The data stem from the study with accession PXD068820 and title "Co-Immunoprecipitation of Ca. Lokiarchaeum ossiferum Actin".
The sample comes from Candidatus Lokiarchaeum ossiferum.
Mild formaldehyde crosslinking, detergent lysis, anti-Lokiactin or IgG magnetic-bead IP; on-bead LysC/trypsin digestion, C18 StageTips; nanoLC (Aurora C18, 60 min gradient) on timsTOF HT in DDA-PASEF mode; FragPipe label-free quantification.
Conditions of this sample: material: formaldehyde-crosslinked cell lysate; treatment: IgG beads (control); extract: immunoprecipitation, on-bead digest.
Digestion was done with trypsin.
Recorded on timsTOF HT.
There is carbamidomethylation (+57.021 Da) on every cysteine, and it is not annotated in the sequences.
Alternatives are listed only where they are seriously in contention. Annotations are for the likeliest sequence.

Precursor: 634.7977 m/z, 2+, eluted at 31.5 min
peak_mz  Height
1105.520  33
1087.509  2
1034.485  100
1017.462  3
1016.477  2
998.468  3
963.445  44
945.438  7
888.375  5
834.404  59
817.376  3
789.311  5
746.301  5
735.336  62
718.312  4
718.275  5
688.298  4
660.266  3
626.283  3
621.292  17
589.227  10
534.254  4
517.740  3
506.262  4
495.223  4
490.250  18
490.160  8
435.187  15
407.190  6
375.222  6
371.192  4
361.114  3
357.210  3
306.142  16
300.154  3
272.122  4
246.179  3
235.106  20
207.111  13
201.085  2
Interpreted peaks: y9 = 1034.485 | y6 = 735.336 | y7 = 834.404 | y8 = 963.445 | y10 = 1105.520 | b2 = 235.106 | y4 = 490.250 | y5 = 621.292 | b3 = 306.142 | b4 = 435.187 | a2 = 207.111 | internal NMDE = 490.160 | y8-H2O = 945.438 | y3 = 375.222 | a4 = 407.190 | b5 = 534.254 | y6-NH3 = 718.312 | internal AAE = 272.122 | a5 = 506.262 | internal AAEV = 371.192 | internal AEV = 300.154 | y2 = 246.179 | y7-NH3 = 817.376 | y3-H2O = 357.210 | y9²⁺ = 517.740 | y9-NH3 = 1017.462 | parent-NH3²⁺ = 626.283 | y9-H2O = 1016.477 | y10-H2O = 1087.509
Hits: {"YAAEVNMDEVK": "99%"}
Mods: none
Theoretical neutral mass: 1267.5755 Da
Protein match: Glutamate dehydrogenase (NEF87_004432, A0ABY6HZ48)
Location: 75-85
Protein's organism: Candidatus Lokiarchaeum
Measured neutral mass: 1267.581 Da